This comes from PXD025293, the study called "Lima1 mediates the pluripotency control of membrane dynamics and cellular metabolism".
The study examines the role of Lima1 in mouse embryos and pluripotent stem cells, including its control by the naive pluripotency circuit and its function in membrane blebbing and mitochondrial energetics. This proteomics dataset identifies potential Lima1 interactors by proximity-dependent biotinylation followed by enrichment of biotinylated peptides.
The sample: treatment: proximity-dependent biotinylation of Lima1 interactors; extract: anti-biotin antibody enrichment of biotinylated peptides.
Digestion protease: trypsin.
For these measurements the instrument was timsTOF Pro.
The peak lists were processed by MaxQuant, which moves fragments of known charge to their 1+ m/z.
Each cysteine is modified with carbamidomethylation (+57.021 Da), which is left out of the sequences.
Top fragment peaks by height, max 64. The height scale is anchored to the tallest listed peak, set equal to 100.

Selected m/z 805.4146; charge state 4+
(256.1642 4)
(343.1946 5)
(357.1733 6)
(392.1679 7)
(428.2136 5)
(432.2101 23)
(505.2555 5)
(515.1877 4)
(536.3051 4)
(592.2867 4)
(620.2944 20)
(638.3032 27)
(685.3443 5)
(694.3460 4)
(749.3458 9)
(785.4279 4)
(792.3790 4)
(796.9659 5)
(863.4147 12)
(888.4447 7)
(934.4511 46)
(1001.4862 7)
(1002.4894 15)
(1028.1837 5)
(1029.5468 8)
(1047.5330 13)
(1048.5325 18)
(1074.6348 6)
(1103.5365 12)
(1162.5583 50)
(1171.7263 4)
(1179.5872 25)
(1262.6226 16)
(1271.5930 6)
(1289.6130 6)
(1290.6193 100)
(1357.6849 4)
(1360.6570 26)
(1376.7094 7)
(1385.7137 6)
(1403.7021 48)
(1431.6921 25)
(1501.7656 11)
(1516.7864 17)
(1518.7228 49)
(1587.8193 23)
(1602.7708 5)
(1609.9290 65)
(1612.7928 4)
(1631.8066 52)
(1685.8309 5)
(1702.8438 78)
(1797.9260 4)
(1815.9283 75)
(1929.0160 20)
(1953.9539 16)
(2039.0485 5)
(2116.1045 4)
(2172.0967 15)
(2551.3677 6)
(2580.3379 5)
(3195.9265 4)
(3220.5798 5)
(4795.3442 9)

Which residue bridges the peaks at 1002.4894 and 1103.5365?
The difference is 101.0471, which corresponds to threonine (T), residue mass 101.0477.

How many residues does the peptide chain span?
Residue count: 29.

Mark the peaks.
  392.17 y3 +GCR
  505.26 y4 +L
  888.44 y7 +HVF
  1002.49 y8 +N
  1103.54 y9 +T
  1289.61 y10 +W
  1360.66 y11 +A
  1431.69 y12 +A
  1518.72 y13 +S
  1631.81 y14 +L
  1702.84 y15 +A
  1815.93 y16 +L
  1929.02 y17 +L
  2172.10 y19 +DQ
  638.30 b5
  792.38 b7 +PG
  863.41 b8 +A
  432.21 b8^2
  934.45 b9 +A
  1047.53 b10 +L
  1162.56 b11 +D
  1290.62 b12 +Q
  1403.70 b13 +L
  1516.79 b14 +L
  1587.82 b15 +A
  2116.10 b20
  1357.68 b25^2
  1685.83 y15-17
  1797.93 y16-18
  2039.05 y18-18
  620.29 b5-18
  1262.62 a12
  256.16 AAL internal
  343.19 ALSA internal
  357.17 LDQ internal
  428.21 ALDQ internal

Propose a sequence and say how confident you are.
HLHSYPGAALDQLLALSAAWTNHVFLGCR (prob. 99%)

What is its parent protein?
NF-kappa-B-repressing factor (Nkrf, A0A668KL68), residues 61 to 89.